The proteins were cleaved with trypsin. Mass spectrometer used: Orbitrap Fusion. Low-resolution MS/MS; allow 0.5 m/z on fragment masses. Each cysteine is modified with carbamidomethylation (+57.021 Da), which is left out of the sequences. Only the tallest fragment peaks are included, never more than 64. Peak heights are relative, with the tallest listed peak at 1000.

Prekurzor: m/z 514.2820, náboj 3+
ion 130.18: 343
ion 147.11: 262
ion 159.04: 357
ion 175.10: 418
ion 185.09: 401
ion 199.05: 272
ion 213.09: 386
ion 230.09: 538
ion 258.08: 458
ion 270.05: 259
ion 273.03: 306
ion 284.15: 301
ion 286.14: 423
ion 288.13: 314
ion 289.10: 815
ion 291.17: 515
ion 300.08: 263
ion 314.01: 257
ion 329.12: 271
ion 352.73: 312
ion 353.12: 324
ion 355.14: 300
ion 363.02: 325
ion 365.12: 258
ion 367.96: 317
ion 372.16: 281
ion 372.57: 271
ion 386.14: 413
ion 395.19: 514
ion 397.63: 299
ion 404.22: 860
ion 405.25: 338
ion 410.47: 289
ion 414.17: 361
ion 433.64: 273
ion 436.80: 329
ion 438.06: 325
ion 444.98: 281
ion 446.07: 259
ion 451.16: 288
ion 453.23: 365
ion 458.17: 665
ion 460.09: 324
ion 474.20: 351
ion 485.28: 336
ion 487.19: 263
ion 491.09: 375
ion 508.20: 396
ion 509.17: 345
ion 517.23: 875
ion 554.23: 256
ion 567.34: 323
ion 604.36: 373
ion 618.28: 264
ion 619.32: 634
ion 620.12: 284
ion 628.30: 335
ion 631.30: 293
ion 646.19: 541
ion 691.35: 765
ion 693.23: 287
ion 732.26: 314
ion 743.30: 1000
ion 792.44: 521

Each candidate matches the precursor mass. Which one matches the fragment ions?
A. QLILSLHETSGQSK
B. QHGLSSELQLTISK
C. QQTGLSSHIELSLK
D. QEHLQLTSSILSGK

D, peptide QEHLQLTSSILSGK.

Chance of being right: 0.99
Peak identities:
147.11  y1
291.17  y3
404.22  y4
604.36  y6
691.35  y7
792.44  y8
453.23  y9^2+
258.08  b2
395.19  b3
508.20  b4
618.28  b5-H2O
230.09  a2
517.23  y5 or y10^2+